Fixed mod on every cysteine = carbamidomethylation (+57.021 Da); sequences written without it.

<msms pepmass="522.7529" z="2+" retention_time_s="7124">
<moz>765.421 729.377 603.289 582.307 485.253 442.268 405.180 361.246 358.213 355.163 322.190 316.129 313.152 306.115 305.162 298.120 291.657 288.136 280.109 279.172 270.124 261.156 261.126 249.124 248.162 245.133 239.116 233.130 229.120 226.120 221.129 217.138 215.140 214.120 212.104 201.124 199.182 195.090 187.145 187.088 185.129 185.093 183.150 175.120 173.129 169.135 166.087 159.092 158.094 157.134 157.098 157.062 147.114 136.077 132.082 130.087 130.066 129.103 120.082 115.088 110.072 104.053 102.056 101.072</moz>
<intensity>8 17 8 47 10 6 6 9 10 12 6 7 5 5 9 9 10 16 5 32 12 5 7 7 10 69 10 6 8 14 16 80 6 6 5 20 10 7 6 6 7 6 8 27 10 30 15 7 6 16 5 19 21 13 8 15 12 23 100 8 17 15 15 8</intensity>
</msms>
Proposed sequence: EWFPYFR - very strong, 99%
Chemical formula: C54H65N11O11
Calculated mass: 1043.4865 Da
Intensity explained: 31%
Backbone bonds with an ion: 5 of 6
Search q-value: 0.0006
Protein match: Sec1p (SEC1, Q5AH58)
Residues: 528-534
Measured neutral mass: 1043.491 Da
Peak identities: a1 at 102.056, immonium F at 120.082, immonium Y at 136.077, y1-NH3 at 158.094, immonium W at 159.092, y1 at 175.120, a2 at 288.136, y4^2 at 291.657, b2-H2O at 298.120, y2-NH3 at 305.162, b2 at 316.129, y2 at 322.190, y3 at 485.253, y4 at 582.307, y5 at 729.377

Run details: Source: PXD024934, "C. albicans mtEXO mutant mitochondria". Organism of origin: Candida albicans. Sample details: material: isolated mitochondria; extract: FASP trypsin digest. Cleaved with trypsin. MS/MS on LTQ Orbitrap Elite, fragmentation by HCD.